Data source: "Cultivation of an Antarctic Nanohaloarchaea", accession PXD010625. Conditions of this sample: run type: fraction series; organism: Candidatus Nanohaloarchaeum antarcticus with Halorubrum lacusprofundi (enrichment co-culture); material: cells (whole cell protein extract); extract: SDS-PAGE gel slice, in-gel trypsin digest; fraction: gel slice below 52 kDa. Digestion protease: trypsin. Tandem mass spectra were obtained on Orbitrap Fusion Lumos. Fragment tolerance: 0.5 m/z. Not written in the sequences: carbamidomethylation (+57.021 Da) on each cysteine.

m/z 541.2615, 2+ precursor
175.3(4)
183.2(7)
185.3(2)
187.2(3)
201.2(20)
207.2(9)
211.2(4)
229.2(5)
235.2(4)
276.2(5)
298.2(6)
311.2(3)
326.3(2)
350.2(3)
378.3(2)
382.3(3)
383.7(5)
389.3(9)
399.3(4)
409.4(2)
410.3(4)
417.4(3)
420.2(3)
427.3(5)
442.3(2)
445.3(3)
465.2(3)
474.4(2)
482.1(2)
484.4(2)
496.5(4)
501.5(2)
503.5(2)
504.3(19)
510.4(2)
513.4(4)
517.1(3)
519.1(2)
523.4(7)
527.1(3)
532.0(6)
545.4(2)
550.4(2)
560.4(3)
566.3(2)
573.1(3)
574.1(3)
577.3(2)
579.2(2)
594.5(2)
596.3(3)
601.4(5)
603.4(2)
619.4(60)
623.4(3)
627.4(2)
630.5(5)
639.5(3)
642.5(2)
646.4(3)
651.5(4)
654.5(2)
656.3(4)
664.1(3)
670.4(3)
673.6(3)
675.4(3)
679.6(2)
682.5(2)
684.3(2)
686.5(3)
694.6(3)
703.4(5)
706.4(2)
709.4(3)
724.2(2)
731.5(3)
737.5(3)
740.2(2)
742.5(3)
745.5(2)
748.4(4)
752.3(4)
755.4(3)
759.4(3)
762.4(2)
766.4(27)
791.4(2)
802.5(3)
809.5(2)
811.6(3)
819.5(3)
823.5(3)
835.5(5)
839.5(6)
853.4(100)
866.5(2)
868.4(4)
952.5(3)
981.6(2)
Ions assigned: 853.4: y7 | 619.4: y5 | 766.4: y6 | 201.2: a2 | 504.3: y4 | 389.3: y3 | 298.2: b3-H2O | 229.2: b2 | 276.2: y2 | 835.5: y7-H2O | 748.4: y6-H2O | 211.2: b2-H2O | 952.5: y8
Top hit: EVSFDDLTR, 99%
Chemical formula: C46H72N12O18 | Theoretical neutral mass: 1080.5088 Da | Precursor error: -0.3 ppm | Share of listed intensity explained: 50% | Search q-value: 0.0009 | Observed mass: 1080.508 Da | Order taken from the database: T8-R9